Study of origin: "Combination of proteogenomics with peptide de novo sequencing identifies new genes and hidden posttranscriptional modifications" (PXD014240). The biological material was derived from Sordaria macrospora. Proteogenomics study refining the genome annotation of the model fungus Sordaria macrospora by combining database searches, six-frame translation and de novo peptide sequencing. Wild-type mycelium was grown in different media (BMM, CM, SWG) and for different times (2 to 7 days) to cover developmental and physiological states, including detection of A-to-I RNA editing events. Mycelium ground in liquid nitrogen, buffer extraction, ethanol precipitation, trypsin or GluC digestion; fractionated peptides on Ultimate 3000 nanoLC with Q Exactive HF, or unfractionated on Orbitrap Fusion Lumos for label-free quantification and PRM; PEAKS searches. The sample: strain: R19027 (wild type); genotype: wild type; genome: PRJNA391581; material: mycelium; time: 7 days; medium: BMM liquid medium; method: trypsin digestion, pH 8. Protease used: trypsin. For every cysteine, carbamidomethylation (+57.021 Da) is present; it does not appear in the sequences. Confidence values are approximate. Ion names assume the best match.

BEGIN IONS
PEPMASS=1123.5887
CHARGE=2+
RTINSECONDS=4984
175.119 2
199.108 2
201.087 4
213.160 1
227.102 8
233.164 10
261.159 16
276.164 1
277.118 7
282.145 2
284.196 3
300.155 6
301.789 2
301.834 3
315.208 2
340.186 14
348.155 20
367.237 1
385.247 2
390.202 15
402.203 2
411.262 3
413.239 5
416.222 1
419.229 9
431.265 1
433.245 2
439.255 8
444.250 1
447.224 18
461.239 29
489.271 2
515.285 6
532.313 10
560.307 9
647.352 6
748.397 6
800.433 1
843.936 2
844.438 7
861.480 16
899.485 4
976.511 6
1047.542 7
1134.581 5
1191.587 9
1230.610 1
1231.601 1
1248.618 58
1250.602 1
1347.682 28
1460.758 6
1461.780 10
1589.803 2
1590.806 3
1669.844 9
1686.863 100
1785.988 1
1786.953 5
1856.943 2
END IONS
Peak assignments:
175.12  y1
199.11  int. PE-CO
201.09  int. EA
213.16  int. LV
227.10  int. PE
233.16  a2
261.16  b2
276.16  y2
277.12  int. FE
282.15  int. EAV-H2O
300.16  int. EAV
340.19  int. PEL
348.16  int. FEA
390.20  b3
433.25  a4
439.26  int. VPEL
447.22  int. FEAV
461.24  b4
532.31  a5
560.31  b5
647.35  y6
748.40  y7
843.94  y17²⁺
861.48  y8
899.49  b8
976.51  y9
1047.54  y10
1134.58  y11
1191.59  y12
1230.61  y13-H2O
1231.60  y13-NH3
1248.62  y13
1347.68  y14
1460.76  y15
1589.80  y16
1590.81  y16 isotope
1669.84  y17-NH3
1686.86  y17
ID: IFEAVPELVGGSADLTGSNLTR 0.99
Modifications: none
Elemental formula: C98H160N26O34
Theoretical neutral mass: 2245.1590 Da
Precursor error: +1.7 ppm
Explained intensity: 86%
Cleavages seen: 17 of 21
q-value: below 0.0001
Residues whose order the peaks leave open: I1-F2, G17-L20